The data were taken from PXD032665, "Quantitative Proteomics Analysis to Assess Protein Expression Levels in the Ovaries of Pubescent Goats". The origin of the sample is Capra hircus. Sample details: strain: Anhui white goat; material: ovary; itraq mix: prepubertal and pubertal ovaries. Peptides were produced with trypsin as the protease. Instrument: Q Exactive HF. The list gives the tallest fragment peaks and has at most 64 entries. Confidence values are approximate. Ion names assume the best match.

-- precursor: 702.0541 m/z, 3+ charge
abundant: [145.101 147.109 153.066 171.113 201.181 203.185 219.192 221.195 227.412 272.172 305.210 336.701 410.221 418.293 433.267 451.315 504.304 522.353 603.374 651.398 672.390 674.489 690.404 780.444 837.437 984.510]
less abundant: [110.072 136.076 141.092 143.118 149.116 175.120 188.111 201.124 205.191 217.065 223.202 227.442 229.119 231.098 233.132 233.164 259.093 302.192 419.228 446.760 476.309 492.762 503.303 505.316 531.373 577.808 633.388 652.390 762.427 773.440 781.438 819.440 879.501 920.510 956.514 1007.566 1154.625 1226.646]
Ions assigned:
  451.315 y1
  522.353 y2
  651.398 y3
  780.444 y4
  879.501 y5
  1007.566 y7
  433.267 b1
  504.304 b2
  603.374 b3
  690.404 b4
  837.437 b5
  984.510 b6
  1154.625 b8
  633.388 y3-18
  762.427 y4-18
  672.390 b4-18
  773.440 b5-64
  819.440 b5-18
  920.510 b6-64
  476.309 a2
  956.514 a6
  143.118 int AV-28
  171.113 int AV
  201.124 int VE-28
  229.119 int VE
  231.098 int EE-28
  259.093 int EE
  305.210 intact tag
Possible peptides:
* (itraq8)-QAVSM(ox)FLGAVEEAK(itraq8) (firm)
PTMs: an iTRAQ 8-plex tag on the N-terminus, oxidation on M5 and an iTRAQ 8-plex tag on K14
Precursor error: -4.3 ppm
Backbone bonds with an ion: 13 of 13
Order not shown by the fragments: none